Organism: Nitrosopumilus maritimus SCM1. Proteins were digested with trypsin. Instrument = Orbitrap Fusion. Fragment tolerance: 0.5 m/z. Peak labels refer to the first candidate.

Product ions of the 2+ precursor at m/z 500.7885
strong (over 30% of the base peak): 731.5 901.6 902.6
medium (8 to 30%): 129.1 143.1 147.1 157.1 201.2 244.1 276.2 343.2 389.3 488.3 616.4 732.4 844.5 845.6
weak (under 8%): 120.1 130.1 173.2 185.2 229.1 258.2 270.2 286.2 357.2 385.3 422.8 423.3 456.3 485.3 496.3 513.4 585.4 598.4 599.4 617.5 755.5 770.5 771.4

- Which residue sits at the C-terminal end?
  Lysine, written K.

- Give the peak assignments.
  147.1 (y1 +K), 276.2 (y2 +E), 389.3 (y3 +L), 488.3 (y4 +V), 616.4 (y5 +Q), 731.5 (y6 +D), 844.5 (y7 +I), 422.8 (y7^2), 901.6 (y8 +G), 157.1 (b2 +VG), 270.2 (b3 +I), 385.3 (b4 +D), 513.4 (b5 +Q), 258.2 (y2-18), 598.4 (y5-18), 599.4 (y5-17), 496.3 (b5-17), 485.3 (a5), 129.1 (a2 or y1-18), 617.5 (y5+i), 732.4 (y6+i), 845.6 (y7+i), 902.6 (y8+i)

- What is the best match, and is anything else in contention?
  VGIDQVLEK
ID confidence: 0.99
Also possible: nothing close

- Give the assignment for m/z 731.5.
  The annotation at m/z 731.5 is y6, which stands for the last 6 residues (DQVLEK), charge 1+.

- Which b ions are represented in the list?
  b2, b3, b4 and b5.

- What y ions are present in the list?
  y1, y2, y3, y4, y5, y6, y7 and y8.

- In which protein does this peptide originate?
  Iron-sulfur cluster carrier protein (Nmar_1234, A9A1F1), residues 2 to 10.